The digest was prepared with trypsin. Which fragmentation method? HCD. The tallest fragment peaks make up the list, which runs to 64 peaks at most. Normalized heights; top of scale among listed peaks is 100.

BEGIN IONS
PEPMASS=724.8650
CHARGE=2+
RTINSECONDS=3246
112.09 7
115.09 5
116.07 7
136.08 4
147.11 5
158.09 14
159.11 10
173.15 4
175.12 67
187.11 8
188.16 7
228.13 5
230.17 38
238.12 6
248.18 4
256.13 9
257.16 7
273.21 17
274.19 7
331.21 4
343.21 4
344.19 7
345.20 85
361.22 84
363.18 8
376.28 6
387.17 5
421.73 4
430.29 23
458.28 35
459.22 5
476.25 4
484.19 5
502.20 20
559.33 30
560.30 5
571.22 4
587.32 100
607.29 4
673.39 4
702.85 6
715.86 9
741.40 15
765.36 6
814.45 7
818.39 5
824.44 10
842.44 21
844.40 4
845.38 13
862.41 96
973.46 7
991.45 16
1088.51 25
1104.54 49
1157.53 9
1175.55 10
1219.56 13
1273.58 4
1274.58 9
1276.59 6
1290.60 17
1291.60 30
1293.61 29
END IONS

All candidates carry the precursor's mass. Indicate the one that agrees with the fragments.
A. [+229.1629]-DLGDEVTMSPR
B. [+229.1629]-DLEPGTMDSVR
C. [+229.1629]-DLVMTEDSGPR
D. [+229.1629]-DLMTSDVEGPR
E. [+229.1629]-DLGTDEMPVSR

B. The counts of b and y ions that match are 5 for A, 16 for B, 5 for C, 5 for D and 7 for E.

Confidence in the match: 0.99
What each peak is: Imm-R-NH3 112.09 | y1-NH3 158.09 | internal SV-CO 159.11 | y1 175.12 | internal SV 187.11 | whole tag 230.17 | internal PGT-H2O 238.12 | internal PGT 256.13 | y2-NH3 257.16 | y2 274.19 | y3-H2O 343.21 | y3-NH3 344.19 | b1 345.20 | y3 361.22 | internal PGTM 387.17 | a2 430.29 | b2 458.28 | y4-NH3 459.22 | y4 476.25 | internal PGTMD 502.20 | a3 559.33 | b3 587.32 | y5 607.29 | prec-H2O²⁺ 715.86 | b5 741.40 | y7 765.36 | a6 814.45 | b6-H2O 824.44 | b6 842.44 | y8-H2O 844.40 | y8-NH3 845.38 | y8 862.41 | y9 991.45 | b8 1088.51 | y10 1104.54 | b9-H2O 1157.53 | b9 1175.55